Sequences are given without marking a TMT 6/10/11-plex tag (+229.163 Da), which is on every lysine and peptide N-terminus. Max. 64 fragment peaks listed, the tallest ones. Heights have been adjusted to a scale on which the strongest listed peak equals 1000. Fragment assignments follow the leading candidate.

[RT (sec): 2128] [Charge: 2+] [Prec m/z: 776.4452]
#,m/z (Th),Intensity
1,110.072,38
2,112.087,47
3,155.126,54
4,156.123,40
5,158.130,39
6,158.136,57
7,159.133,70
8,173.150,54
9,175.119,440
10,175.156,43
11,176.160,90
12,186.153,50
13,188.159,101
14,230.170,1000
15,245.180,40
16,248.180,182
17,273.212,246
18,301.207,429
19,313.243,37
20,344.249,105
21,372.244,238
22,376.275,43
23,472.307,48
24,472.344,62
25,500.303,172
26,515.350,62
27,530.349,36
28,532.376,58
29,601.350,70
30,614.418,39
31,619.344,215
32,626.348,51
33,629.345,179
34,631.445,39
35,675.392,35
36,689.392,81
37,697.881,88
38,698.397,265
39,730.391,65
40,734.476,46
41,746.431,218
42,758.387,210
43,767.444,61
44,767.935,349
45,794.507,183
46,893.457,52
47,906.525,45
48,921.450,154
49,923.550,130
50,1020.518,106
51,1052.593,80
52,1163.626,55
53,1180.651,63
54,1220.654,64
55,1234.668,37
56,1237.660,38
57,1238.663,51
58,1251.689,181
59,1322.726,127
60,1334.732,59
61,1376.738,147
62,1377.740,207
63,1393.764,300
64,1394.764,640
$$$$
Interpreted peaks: {"y1 +R": 175.119, "y2 +K": 532.376, "y3 +V": 631.445, "y4 +Y": 794.507, "y5 +E": 923.550, "y6 +E": 1052.593, "y7 +Q": 1180.651, "y8 +A": 1251.689, "y8^2+": 626.348, "b1 +A": 301.207, "b2 +A": 372.244, "b3 +Q": 500.303, "b4 +E": 629.345, "b5 +E": 758.387, "b6 +Y": 921.450, "b7 +V": 1020.518, "b8^2+ +K": 689.392, "y2-17": 515.350, "y3-17": 614.418, "y5-17": 906.525, "y7-17": 1163.626, "y8-17": 1234.668, "a1": 273.212, "a2": 344.249, "a3": 472.307, "a4": 601.350, "a5": 730.391, "a6": 893.457, "parent-18^2+": 767.444, "parent-17^2+": 767.935, "imm. R-17": 112.087, "intact tag": 230.170}
Best hit: AAQEEYVKR 99%
Modified residues: only the fixed ones
Elemental formula: C63[13C]8H116N16[15N]2O20
Theoretical neutral mass: 1550.8822 Da
Precursor mass error: -4.1 ppm
Bond coverage: 8 of 8
Protein match: Fructose-bisphosphate aldolase (ALDOA, A0A3Q2L254)
Order not shown by the fragments: none

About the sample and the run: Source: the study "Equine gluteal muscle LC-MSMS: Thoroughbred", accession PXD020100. This sample is of Equus caballus origin. The sample: strain: Thoroughbred; material: gluteus medius muscle; mixed groups: 5 RER-susceptible and 5 control horses in one TMT11 multiplex. For digestion, trypsin was used. For these measurements the instrument was Q Exactive HF.